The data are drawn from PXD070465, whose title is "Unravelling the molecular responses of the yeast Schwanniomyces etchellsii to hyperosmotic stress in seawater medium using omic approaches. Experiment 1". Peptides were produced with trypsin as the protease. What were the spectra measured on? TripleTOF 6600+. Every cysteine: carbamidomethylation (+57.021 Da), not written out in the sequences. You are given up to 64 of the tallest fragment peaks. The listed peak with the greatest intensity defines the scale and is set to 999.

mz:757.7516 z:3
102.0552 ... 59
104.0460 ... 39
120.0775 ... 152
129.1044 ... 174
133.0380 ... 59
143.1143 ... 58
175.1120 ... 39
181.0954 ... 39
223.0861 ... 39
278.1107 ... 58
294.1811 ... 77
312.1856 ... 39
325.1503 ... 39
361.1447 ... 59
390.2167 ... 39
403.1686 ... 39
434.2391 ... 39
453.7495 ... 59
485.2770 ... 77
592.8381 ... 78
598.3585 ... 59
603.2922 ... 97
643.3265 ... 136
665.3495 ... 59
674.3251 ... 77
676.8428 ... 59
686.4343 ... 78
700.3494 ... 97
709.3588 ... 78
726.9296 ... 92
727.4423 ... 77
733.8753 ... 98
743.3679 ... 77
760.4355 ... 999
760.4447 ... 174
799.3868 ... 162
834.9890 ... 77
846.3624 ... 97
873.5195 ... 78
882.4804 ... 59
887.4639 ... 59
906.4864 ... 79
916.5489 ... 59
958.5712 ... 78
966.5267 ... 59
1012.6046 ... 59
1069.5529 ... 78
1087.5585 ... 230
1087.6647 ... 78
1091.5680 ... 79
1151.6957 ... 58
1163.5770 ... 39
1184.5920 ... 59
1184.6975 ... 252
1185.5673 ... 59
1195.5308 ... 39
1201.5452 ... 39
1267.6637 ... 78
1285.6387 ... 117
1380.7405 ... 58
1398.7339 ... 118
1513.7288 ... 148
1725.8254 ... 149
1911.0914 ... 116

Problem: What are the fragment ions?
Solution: 760.4355 [y6], 873.5195 [y7 +I], 1087.6647 [y9 +TL], 1184.6975 [y10 +P], 834.9890 [y15++], 1911.0914 [y17 +EL], 1012.6046 [y18++ +L], 603.2922 [b5], 674.3251 [b6 +A], 846.3624 [b8 +GD], 1087.5585 [b10 +KI], 1184.5920 [b11 +P], 1285.6387 [b12 +T], 643.3265 [b12++], 1398.7339 [b13 +L], 1069.5529 [b10-H2O], 1380.7405 [b13-H2O], 102.0552 [E immonium]

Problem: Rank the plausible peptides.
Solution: SCLELAGDKIPTLIPFLVER
ID confidence: confident, 99%
Lower-ranked matches: nothing close

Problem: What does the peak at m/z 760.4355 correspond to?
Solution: Identity of m/z 760.4355: y6 - the last 6 residues (PFLVER), charge 1+.